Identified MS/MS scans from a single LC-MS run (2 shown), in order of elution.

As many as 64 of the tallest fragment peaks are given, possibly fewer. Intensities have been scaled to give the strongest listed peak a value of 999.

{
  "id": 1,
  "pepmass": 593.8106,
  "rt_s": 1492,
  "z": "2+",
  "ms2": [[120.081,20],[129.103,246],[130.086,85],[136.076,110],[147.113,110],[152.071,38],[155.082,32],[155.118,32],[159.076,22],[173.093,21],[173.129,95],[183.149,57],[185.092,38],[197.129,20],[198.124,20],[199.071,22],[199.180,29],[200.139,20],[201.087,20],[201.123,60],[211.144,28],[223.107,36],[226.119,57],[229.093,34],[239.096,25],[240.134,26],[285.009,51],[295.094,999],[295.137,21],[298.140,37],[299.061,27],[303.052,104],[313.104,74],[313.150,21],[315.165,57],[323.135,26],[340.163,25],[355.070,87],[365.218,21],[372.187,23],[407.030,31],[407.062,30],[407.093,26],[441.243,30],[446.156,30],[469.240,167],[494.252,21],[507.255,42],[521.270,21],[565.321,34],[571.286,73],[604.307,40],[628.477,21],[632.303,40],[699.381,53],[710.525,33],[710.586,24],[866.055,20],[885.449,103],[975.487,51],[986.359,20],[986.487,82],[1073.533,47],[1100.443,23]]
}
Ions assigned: 120.081 imm(F), 129.103 y1-H2O, 130.086 y1-NH3, 136.076 imm(Y), 147.113 y1, 173.129 a2, 201.123 b2, 315.165 internal GEK, 372.187 internal GEKG, 571.286 y5, 699.381 y6, 885.449 y8, 986.487 y9, 1073.533 y10
Sequence: LSTGEKGFGYK 99%
Modified residues: none
From protein: Peptidyl-prolyl cis-trans isomerase A (PPIA, P62937)
Position in protein: 39-49

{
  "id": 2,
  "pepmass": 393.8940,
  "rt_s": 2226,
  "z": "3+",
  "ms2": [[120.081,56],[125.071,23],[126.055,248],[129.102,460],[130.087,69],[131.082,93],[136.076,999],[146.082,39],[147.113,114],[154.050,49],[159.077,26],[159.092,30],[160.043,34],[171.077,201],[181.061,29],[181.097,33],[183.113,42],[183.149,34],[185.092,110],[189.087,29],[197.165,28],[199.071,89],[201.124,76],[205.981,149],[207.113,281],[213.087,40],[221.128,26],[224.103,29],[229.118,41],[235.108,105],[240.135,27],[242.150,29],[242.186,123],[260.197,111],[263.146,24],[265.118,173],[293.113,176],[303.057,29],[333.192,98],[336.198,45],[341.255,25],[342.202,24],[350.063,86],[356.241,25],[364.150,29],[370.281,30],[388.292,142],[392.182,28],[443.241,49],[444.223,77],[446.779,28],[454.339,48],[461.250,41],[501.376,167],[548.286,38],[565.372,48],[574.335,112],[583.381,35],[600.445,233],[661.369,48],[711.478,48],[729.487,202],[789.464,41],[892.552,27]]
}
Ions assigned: 129.102 y1-H2O, 130.087 y1-NH3, 136.076 imm(Y), 147.113 y1, 189.087 a2, 199.071 b2-H2O, 242.186 y2-H2O, 260.197 y2, 341.255 internal VIK, 342.202 internal EVI, 356.241 y6-H2O²⁺, 364.150 internal AYE, 370.281 y3-H2O, 388.292 y3, 392.182 internal YEV, 446.779 y7²⁺, 454.339 internal VIKL, 501.376 y4, 600.445 y5, 711.478 y6-H2O, 729.487 y6, 892.552 y7
Sequence: ESAYEVIKLK 99%
Modified residues: none

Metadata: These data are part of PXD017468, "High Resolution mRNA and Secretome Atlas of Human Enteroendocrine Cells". Taxon: Homo sapiens. Enzyme: trypsin. Acquisition: HCD on Q Exactive HF.